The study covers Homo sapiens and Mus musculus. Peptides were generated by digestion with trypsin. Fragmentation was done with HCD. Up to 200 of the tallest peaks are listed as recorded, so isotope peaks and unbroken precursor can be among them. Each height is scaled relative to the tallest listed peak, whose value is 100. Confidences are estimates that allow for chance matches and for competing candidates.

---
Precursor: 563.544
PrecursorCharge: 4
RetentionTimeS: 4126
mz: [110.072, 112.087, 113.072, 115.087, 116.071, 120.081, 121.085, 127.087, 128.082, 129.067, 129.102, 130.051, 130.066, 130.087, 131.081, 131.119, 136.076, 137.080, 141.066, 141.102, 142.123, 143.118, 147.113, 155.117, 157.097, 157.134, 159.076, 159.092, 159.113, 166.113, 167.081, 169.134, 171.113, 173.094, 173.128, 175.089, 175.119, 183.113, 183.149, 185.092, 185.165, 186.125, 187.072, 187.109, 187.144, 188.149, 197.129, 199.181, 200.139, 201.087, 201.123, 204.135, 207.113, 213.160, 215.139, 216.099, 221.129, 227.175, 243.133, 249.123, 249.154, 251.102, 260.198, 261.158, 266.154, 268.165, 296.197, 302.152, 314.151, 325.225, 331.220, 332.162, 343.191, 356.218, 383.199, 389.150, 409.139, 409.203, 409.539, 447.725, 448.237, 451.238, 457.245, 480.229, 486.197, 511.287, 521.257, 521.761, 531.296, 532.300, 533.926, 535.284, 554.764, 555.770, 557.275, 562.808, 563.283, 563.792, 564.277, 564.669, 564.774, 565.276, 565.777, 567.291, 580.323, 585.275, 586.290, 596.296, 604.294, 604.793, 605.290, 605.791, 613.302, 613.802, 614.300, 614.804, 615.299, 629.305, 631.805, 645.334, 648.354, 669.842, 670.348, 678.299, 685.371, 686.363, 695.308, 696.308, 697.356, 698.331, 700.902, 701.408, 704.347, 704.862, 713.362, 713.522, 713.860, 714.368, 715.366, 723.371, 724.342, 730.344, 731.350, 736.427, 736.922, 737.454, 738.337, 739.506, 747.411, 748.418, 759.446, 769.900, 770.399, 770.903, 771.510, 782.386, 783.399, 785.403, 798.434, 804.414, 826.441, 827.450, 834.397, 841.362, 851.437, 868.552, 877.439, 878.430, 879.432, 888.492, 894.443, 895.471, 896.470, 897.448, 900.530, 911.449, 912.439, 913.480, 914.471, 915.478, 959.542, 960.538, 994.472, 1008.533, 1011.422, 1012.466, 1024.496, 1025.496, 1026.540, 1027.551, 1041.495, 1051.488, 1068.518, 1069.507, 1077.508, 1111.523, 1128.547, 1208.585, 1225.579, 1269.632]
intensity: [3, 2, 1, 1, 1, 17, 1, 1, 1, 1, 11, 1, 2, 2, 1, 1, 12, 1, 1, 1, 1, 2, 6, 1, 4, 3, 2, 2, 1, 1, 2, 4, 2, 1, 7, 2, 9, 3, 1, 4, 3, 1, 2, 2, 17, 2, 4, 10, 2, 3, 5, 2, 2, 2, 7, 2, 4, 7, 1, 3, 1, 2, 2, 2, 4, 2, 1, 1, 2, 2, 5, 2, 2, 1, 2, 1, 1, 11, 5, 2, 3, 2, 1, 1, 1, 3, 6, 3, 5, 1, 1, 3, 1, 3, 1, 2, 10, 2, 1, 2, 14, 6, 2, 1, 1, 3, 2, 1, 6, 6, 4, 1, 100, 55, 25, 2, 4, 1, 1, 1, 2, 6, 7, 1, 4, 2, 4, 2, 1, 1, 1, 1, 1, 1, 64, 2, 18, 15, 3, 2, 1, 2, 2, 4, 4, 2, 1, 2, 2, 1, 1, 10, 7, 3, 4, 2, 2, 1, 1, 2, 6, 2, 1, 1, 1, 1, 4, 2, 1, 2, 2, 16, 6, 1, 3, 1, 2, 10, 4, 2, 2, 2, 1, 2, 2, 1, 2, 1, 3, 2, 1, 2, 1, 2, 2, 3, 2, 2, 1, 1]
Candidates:
  KPVADCVISIPSFFTDAERR, 99%
Modified residues: none
Chemical formula: C100H159N27O30S
Calculated monoisotopic mass: 2250.1467 Da
Bonds covered: 12 of 19
Assignments: 175.119: y1; 331.220: y2; 166.113: y2++; 531.296: y4; 266.154: y4++; 894.443: y7; 447.725: y7++; 521.257: y8++; 1128.547: y9; 613.302: y10++; 409.203: y10+++; 669.842: y11++; 769.900: y13++; 325.225: b3; 511.287: b5; 713.362: b7; 826.441: b8; 913.480: b9; 457.245: b9++; 629.305: y5-NH3; 730.344: y6-NH3; 1024.496: y8-NH3; 1111.523: y9-NH3; 555.770: y9-H2O++; 604.294: y10-H2O++; 604.793: y10-NH3++; 704.347: y12-H2O++; 895.471: b9-H2O; 448.237: b9-H2O++; 685.371: a7; 143.118: VA-CO internal; 157.097: PS-CO internal; 159.076: AD-CO internal; 167.081: PS-H2O internal; 169.134: PV-CO internal; 171.113: VA internal; 173.094: AE-CO internal; 173.128: IS-CO internal; 183.113: IS-H2O internal; 185.092: PS internal; 185.165: VI-CO internal; 187.072: AD internal; 197.129: PV internal; 201.087: AE internal; 201.123: IS internal; 213.160: VI internal; 221.129: FT-CO internal; 249.123: FT internal; 268.165: PVA internal; 314.151: PSF-H2O internal; 332.162: PSF internal; 389.150: VADC internal; 486.197: PVADC internal; 112.087: immonium R-NH3; 120.081: immonium F; 121.085: immonium F isotope; 409.539: y10+++ isotope; 521.761: y8++ isotope; 532.300: y4 isotope; 605.290: y10-NH3++ isotope; 605.791: y10-NH3++ 2nd isotope; 613.802: y10++ isotope; 614.300: y10++ 2nd isotope; 614.804: y10++ 3rd isotope; 670.348: y11++ isotope; 714.368: b7 isotope; 715.366: b7 2nd isotope; 731.350: y6-NH3 isotope; 770.399: y13++ isotope; 770.903: y13++ 2nd isotope; 827.450: b8 isotope; 896.470: b9-H2O isotope; 1025.496: y8-NH3 isotope